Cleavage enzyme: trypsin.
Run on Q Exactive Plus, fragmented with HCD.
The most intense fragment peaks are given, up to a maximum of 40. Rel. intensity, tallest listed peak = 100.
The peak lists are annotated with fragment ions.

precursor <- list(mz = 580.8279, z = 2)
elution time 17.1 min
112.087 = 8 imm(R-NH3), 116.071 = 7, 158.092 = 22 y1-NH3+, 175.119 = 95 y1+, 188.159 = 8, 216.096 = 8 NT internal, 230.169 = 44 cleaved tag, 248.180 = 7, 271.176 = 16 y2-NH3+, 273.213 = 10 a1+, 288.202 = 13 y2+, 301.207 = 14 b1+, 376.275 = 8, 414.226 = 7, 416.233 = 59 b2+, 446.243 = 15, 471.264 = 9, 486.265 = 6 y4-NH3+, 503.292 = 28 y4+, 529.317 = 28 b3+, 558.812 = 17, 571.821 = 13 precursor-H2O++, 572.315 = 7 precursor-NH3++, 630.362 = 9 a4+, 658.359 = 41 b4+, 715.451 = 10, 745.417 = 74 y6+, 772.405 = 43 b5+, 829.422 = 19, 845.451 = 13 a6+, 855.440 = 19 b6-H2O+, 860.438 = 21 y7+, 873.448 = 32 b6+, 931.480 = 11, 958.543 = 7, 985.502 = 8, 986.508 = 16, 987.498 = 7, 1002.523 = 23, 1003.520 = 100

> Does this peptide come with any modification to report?
Yes. What should be reported: a TMT 6/10/11-plex tag on the N-terminus.

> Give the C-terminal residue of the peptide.
Arginine, i.e. R.

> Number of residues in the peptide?
8 residues.

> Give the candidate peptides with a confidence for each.
(+229.16)-ADLENTLR (99%)

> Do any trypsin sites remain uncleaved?
Zero.

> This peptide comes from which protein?
Store-operated calcium entry-associated regulatory factor (SARAF, A0A8V0XJT0), residues 90 to 97.

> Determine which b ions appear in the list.
b1, b2, b3, b4, b5 and b6.

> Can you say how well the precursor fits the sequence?
Referenced to the computed m/z of 580.8273, the error is +1.1 ppm.